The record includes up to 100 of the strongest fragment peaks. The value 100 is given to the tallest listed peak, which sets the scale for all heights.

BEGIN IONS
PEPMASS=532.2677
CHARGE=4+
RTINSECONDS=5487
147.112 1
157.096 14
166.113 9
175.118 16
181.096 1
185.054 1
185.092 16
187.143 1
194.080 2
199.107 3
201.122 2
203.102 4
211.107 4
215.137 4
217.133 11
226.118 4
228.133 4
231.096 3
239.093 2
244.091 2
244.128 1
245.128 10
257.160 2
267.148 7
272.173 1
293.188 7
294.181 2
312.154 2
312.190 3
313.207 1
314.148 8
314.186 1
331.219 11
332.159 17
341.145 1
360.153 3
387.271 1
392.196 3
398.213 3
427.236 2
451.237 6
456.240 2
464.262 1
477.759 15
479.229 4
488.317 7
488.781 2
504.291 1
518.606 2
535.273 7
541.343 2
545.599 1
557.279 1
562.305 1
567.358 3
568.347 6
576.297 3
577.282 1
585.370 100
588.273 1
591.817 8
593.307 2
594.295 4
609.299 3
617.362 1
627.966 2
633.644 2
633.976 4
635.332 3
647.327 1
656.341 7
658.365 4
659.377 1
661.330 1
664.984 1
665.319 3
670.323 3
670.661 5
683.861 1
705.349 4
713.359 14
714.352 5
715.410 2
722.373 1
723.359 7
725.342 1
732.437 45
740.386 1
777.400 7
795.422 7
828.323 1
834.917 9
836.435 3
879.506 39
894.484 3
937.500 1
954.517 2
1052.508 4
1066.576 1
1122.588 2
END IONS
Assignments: y1 +R at 175.118, y2 +R at 331.219, y2++ at 166.113, y4 +FD at 593.307, y5 +F at 740.386, y6++ +L at 427.236, y7 +T at 954.517, y7++ at 477.759, y8++ +D at 535.273, y9++ +I at 591.817, y10++ +E at 656.341, y11++ +N at 713.359, y12++ +K at 777.400, y12+++ at 518.606, y13++ +D at 834.917, y15+++ +TE at 633.644, b2 +VQ at 228.133, y2-H2O at 313.207, y5-H2O at 722.373, y5-NH3 at 723.359, y6-NH3 at 836.435, y8-NH3 at 1052.508, y10-H2O++ at 647.327, b2-NH3 at 211.107, b3-NH3 at 312.154
Putative IDs: {"VQTEDKNEIDTLFFDRR": "99%"}
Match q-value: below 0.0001 | Protein match: Protein ABHD16A,Protein ABHD16B (MEDL_22291, A0A8S3RP73) | Residues: 17-33 | Observed mass: 2125.042 Da
Apparently also in the isolation window: SPFFPTIVR (2+), giving b2 at 185.092, b3 at 332.159, y3 at 387.271, b4 at 479.229, y4 at 488.317, y5 at 585.370, y6 at 732.437, y7 at 879.506

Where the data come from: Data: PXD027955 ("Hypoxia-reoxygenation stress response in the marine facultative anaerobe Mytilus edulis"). Species sampled: Mytilus edulis. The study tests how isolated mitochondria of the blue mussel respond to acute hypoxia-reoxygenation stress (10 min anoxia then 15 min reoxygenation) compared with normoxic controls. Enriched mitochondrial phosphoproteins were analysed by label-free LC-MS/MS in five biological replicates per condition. Experimental condition: material: digestive gland mitochondria; extract: phosphoprotein enrichment; treatment: normoxic control. Protease for the digest: trypsin. Instrument = Q Exactive.